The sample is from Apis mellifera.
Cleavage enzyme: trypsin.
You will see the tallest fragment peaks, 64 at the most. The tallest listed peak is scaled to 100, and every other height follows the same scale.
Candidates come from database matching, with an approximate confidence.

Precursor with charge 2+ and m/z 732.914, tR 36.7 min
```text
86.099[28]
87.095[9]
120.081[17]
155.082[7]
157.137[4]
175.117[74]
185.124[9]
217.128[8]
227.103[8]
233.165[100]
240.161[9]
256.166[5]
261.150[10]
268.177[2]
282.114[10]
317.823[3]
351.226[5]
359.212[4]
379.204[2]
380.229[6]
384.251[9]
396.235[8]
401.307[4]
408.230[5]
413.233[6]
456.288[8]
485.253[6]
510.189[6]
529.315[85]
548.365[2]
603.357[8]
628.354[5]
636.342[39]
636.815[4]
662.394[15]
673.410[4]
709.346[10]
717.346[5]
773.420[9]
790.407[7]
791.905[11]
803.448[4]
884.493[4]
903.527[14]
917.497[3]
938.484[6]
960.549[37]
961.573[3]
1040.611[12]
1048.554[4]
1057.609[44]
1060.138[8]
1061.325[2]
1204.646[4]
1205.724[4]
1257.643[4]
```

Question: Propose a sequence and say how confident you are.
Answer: FIFPGLQNFLIR (prob. 0.90)

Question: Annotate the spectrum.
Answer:
86.099,Imm-L/I
120.081,Imm-F
155.082,internal PG
175.117,y1
233.165,a2
261.150,b2
380.229,a3
384.251,y3-NH3
408.230,b3
529.315,y9(2+)
548.365,y4
662.394,y5
773.420,y6-NH3
803.448,b7
903.527,y7
917.497,b8
960.549,y8
1040.611,y9-NH3
1057.609,y9
1204.646,y10

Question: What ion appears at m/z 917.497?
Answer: m/z 917.497 corresponds to b8, i.e. the first 8 residues (FIFPGLQN), charge 1+.

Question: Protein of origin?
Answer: Cytochrome b-c1 complex subunit 8 (LOC113218834, A0A7M7MKL6), residues 31 to 42.

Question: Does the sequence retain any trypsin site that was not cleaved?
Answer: Missed sites: 0.

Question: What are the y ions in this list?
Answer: y1, y4, y5, y7, y8, y9 and y10.